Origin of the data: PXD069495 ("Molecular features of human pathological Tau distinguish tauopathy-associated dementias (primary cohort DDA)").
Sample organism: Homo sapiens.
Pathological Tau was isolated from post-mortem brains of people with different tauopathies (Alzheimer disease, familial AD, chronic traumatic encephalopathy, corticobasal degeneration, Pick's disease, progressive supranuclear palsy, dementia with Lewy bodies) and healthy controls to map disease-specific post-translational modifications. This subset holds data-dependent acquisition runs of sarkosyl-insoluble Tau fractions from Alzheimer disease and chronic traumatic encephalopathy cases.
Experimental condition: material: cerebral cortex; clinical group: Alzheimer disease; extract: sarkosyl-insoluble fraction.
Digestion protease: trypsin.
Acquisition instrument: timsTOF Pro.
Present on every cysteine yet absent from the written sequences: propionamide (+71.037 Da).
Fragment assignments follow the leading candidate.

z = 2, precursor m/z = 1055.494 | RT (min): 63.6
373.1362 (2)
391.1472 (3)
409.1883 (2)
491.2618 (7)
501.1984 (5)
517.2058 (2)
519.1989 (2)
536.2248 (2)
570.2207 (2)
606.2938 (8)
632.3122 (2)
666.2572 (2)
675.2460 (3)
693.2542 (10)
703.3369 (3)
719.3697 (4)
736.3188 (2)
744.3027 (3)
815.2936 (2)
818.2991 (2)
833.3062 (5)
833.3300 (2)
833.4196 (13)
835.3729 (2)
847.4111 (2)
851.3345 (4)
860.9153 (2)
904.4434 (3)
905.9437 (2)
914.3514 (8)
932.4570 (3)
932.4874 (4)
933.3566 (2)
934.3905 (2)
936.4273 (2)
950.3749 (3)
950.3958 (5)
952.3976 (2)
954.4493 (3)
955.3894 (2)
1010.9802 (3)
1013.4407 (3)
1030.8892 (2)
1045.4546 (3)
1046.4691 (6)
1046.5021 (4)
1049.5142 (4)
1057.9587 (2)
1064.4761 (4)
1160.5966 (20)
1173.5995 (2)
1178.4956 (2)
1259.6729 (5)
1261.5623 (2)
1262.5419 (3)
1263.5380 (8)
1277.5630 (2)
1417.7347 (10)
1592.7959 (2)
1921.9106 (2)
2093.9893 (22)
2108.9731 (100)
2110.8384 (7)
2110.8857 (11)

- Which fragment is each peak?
  491.2618: y4 | 606.2938: y5 +D | 719.3697: y6 +I | 833.4196: y7 +N | 932.4874: y8 +V | 1160.5966: y10 +ID | 1259.6729: y11 +V | 1417.7347: y13 +GT | 1921.9106: y17 | 391.1472: b4 | 519.1989: b5 +Q | 693.2542: b6 +C | 851.3345: b8 +GT | 950.3958: b9 +V | 1178.4956: b11 +ID | 1277.5630: b12 +V | 373.1362: b4-H2O | 501.1984: b5-H2O | 675.2460: b6-H2O | 833.3062: b8-H2O | 933.3566: b9-NH3 | 1045.4546: b10-H2O | 1046.5021: precursor-H2O^2+ | 517.2058: int. NIDC

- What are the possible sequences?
  1. STDSQCGTVIDVNIDCAVK (confidence 99%)

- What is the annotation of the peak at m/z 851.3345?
  The identity of the m/z 851.3345 peak is b8: the first 8 residues (STDSQCGT), charge 1+.

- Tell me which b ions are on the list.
  b4, b5, b6, b8, b9, b11 and b12.